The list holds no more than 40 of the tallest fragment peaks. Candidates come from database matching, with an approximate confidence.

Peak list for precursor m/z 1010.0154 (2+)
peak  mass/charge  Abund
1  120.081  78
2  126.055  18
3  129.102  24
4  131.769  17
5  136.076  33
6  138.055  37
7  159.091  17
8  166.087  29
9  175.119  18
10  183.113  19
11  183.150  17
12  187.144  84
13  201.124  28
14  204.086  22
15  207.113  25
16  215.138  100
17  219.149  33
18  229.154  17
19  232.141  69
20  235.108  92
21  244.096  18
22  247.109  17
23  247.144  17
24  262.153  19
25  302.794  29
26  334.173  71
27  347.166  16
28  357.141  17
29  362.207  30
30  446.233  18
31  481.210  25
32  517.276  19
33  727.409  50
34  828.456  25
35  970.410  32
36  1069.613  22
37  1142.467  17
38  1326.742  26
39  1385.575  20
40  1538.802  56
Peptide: YAVM(+15.99)PDGSIQLTPIAVDGR, 0.99
PTMs: oxidation on M4
Elemental formula: C88H143N23O29S
Precursor neutral mass: 2018.016 Da
Stretches of unproven order: Y1-A2, P5-D6, G7-I9, Q10-L11, P13-I14
What each peak is: imm(Y) 136.08, y1 175.12, SI-H2O internal 183.11, LT-CO internal 187.14, SI internal 201.12, a2 207.11, LT internal 215.14, y2 232.14, b2 235.11, VM(+15.99) internal 247.11, b3 334.17, y3 347.17, PDGS internal 357.14, y4 446.23, b4 481.21, y5 517.28, y7 727.41, y8 828.46, y10 1069.61, y13 1326.74, y15 1538.80

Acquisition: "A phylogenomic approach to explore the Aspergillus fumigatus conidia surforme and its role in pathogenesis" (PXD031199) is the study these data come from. Recorded for this sample: material: conidial surface peptides (trypsin shaving); medium: potato dextrose agar. Cleavage enzyme: trypsin. Measured on Q Exactive HF.